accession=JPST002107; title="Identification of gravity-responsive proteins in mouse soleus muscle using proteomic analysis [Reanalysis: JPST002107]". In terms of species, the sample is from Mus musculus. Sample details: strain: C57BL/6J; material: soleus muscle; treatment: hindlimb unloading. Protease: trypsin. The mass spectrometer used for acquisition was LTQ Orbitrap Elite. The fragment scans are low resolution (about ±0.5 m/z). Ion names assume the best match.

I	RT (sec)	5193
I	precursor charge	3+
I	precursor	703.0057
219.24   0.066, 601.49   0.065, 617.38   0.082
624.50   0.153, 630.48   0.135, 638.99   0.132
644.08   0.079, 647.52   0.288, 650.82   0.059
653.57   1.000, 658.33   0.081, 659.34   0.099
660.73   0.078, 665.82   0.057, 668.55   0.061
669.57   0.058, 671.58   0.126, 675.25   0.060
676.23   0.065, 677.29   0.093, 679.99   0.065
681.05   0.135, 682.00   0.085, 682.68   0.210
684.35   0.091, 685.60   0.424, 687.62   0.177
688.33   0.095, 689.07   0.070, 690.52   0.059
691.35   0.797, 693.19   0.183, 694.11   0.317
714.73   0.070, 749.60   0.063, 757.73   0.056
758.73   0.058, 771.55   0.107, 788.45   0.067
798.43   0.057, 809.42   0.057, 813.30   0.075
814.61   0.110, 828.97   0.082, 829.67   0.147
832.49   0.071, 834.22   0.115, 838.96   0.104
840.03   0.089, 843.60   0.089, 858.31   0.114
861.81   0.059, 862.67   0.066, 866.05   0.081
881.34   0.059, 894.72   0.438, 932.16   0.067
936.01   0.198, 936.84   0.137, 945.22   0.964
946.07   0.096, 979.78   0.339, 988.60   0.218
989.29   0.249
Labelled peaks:
219.24  y2+ +SI
679.99  y12++
771.55  b13++
828.97  b14++ +D
894.72  b15++ +M
945.22  b16++ +T
630.48  b16+++
988.60  b17++ +S
Assignment: [+57.0215]-YKAISEELDHALNDMTSI (confidence 0.20); or YK[+57.0215]AISEELDHALNDMTSI (confidence 0.05)
Localization is not certain.